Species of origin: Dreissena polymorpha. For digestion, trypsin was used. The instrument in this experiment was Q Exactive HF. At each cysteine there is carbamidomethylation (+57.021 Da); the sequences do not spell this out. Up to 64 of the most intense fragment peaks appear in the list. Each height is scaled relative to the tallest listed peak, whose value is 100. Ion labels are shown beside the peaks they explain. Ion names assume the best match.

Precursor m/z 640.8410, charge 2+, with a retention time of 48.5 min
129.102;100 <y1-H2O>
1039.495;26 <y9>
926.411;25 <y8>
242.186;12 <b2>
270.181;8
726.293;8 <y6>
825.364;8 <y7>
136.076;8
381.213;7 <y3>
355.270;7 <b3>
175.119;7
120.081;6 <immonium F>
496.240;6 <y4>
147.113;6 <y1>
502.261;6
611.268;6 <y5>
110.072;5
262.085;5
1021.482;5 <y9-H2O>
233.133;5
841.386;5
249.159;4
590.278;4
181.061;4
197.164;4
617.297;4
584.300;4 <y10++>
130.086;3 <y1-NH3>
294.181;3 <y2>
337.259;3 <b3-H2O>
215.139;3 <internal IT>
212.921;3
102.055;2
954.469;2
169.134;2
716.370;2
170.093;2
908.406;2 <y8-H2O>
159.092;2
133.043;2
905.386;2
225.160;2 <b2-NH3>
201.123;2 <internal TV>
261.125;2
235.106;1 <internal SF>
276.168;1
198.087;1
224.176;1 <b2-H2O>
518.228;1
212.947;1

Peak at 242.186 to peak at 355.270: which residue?
The gap comes to 113.084. The residue that fits is leucine or isoleucine (L/I), residue mass 113.084.

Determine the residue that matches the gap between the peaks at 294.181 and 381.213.
Between the peaks lies a gap of 87.032, matching serine (S), for which the residue mass is 87.032.

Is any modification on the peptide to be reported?
None to report.

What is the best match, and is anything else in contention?
IKITVDDDSFK, probability 0.99

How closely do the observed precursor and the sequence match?
Referenced to the computed m/z of 640.8403, the error is +1.1 ppm.

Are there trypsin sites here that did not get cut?
Missed after K2; count 1.

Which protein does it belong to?
Galectin (DPMN_087444, A0A9D4KST6), residues 99 to 109; it is shared, with other genes numbering 3.

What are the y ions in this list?
y1, y2, y3, y4, y5, y6, y7, y8, y9 and y10.